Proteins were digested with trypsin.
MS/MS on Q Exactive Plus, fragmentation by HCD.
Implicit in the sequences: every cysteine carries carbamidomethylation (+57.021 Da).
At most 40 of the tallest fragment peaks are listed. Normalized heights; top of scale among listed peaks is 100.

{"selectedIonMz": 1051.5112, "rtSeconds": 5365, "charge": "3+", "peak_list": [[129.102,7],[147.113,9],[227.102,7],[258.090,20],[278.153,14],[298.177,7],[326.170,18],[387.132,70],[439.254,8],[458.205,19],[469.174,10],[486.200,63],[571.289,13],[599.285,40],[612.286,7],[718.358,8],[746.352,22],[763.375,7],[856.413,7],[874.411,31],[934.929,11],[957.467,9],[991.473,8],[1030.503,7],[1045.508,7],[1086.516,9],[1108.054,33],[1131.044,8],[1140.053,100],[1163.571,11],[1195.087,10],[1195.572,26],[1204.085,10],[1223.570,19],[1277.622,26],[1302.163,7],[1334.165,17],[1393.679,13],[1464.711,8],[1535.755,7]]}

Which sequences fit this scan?
CPEVLFQPSLIGM(ox)EAAGIHETTYNSIMK
Match confidence: high

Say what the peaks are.
129.102 [y1-H2O] | 147.113 [y1] | 227.102 [internal PE] | 258.090 [b2] | 278.153 [y2] | 298.177 [internal PSL] | 326.170 [internal PEV] | 387.132 [b3] | 439.254 [internal PEVL] | 458.205 [a4] | 486.200 [b4] | 571.289 [a5] | 599.285 [b5] | 612.286 [y10^2+] | 718.358 [a6] | 746.352 [b6] | 874.411 [b7] | 934.929 [y17^2+] | 957.467 [y8] | 991.473 [y18^2+] | 1045.508 [parent-H2O^3+] | 1086.516 [y9] | 1108.054 [y21-CH4SO^2+] | 1131.044 [y21-H2O^2+] | 1140.053 [y21^2+] | 1195.087 [y22-H2O^2+] | 1195.572 [y22-NH3^2+] | 1204.085 [y22^2+] | 1223.570 [y10] | 1277.622 [y23^2+] | 1302.163 [y24-CH4SO^2+] | 1334.165 [y24^2+] | 1393.679 [y12] | 1464.711 [y13] | 1535.755 [y14]

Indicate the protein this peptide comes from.
Actin (AXG93_4905s1380, A0A176VHK6), residues 285 to 312; it is shared, with other genes numbering 1.

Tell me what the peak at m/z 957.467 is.
That's y8 at m/z 957.467, in other words the last 8 residues (TTYNSIMK), charge 1+.